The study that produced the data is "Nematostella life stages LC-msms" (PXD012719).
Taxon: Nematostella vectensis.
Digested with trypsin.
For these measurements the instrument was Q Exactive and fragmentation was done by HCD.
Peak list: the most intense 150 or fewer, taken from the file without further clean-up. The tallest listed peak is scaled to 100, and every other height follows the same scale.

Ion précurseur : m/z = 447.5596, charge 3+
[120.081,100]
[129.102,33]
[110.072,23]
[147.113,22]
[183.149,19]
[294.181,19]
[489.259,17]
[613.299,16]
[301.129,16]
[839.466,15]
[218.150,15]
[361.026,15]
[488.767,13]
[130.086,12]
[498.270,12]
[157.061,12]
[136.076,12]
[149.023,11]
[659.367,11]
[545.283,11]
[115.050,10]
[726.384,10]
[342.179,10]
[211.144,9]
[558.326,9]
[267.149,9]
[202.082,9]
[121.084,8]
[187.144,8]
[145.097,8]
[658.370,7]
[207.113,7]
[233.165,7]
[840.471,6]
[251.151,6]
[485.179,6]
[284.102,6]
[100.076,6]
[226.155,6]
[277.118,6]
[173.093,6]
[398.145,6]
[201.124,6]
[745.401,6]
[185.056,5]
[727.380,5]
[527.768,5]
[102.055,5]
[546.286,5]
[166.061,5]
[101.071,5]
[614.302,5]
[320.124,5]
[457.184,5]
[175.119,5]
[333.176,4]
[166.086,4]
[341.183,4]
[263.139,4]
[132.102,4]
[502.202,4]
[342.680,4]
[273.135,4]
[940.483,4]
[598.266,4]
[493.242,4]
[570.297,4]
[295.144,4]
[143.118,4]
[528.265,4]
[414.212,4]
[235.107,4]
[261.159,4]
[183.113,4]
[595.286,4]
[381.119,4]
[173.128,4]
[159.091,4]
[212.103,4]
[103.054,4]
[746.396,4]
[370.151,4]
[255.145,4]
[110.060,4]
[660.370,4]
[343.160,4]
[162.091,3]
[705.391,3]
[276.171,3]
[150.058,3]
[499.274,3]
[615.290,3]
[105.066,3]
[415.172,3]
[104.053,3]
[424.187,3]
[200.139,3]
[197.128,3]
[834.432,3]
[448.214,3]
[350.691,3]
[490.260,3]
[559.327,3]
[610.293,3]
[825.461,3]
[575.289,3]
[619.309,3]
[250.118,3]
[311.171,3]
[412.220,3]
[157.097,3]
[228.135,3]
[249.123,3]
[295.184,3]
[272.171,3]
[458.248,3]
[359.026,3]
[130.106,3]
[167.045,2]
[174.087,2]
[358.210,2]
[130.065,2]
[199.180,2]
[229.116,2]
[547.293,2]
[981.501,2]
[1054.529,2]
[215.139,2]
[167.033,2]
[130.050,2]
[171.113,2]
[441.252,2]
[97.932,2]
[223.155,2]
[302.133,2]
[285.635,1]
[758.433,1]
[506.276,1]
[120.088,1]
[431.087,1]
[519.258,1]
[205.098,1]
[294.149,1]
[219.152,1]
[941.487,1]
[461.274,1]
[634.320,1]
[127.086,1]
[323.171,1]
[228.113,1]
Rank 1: SNYHLIDGFFK
Reliability: 99%
Modifications: none
Formula: C64H89N15O17
Monoisotopic mass: 1339.6561 Da
Error: +0.7 ppm
Bonds covered: 9 of 10
Protein match: Golgi apparatus protein 1 (NEMVEDRAFT_v1g81294, A7RHA9)
Peptide ends: one end was not made by the enzyme
Residues the ladder does not order: S1-N2
Identified fragments: 110.072 is H immonium; 120.081 is F immonium; 121.084 is F immonium+i; 129.102 is y1-H2O; 130.086 is y1-NH3; 136.076 is Y immonium; 147.113 is y1; 174.087 is a2; 185.056 is b2-NH3; 202.082 is b2; 276.171 is y2-H2O; 294.181 is y2; 295.184 is y2+i; 320.124 is int DGF; 414.212 is int YHL; 415.172 is int NYH; 441.252 is y3; 485.179 is b4-NH3; 488.767 is y8^2; 498.270 is y4; 499.274 is y4+i; 502.202 is b4; 570.297 is y9^2; 595.286 is y5-H2O; 598.266 is b5-NH3; 613.299 is y5; 614.302 is y5+i; 615.290 is b5; 726.384 is y6; 839.466 is y7; 840.471 is y7+i